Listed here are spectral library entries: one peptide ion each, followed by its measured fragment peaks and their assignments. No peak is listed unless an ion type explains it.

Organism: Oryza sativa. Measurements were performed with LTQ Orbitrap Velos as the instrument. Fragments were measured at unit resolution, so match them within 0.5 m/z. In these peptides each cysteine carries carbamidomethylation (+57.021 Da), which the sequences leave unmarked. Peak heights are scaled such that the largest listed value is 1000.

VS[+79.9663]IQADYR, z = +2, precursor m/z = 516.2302
652.4(1000) y5
765.6(877) y6
481.4(516) b5-H3PO4
362.1(394) b3-H2O
267.4(384) b2
766.6(374) y6 13C
653.5(246) y5 13C
380.3(218) b3
175.3(180) y1
759.5(172) b7-H3PO4
Reliability: high